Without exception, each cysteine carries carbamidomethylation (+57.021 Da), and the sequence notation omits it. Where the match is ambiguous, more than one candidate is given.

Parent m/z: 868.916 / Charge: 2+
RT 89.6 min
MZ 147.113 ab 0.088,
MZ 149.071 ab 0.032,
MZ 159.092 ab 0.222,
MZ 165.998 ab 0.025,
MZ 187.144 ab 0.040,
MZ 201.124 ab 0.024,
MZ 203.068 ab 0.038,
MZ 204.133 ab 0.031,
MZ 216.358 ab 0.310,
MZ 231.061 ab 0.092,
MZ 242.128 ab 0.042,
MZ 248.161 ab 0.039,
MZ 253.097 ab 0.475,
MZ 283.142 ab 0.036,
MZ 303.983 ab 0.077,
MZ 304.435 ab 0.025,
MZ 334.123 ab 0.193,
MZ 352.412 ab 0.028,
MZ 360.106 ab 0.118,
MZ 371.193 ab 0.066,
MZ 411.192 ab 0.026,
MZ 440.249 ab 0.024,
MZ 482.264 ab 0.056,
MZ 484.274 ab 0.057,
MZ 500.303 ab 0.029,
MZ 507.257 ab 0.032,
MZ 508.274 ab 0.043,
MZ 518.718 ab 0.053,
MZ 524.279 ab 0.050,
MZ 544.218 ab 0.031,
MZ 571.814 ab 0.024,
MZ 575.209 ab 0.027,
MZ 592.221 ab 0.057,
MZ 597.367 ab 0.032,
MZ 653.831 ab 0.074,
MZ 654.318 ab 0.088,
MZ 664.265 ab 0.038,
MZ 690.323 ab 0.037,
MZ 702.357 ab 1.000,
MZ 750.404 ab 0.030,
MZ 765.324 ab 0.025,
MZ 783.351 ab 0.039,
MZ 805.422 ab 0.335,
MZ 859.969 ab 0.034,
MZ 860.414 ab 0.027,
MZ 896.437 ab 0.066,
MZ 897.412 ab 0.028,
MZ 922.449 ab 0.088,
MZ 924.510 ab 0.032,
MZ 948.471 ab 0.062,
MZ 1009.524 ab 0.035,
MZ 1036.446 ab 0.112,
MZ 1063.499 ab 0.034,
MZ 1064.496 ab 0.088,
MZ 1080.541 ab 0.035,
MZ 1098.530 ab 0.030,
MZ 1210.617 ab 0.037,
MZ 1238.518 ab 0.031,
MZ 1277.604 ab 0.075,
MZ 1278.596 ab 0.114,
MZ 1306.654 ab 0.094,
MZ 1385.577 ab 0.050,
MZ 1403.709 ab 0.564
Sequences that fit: {"WM[+15.9949]PPEAILEGDFSTK": "very high"}
Molecular formula: C79H117N17O25S
Monoisotopic mass: 1735.8127 Da
Bond coverage: 8 of 14
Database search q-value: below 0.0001
Protein: Inactive tyrosine-protein kinase 7 (PTK7, A0AAA9SE56)
Location: 978-992
Organism: Bos taurus
Residues the ladder does not order: W1-M2, P4-A6, E9-D11, F12-S13
Peak labels: y1 = 147.113, imm(W) = 159.092, y2 = 248.161, b2 = 334.123, y4 = 482.264, int. PPEAI = 508.274, y12++ = 653.831, y13++ = 702.357, y7 = 783.351, y8 = 896.437, y9 = 1009.524, y12 = 1306.654, y13 = 1403.709

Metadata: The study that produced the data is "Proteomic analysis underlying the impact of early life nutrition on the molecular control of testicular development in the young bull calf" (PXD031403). The specimen is from Bos taurus. Conditions of this sample: material: testes parenchyma. Proteolytic enzyme: trypsin. The spectra come from Q Exactive, and fragmentation was by HCD.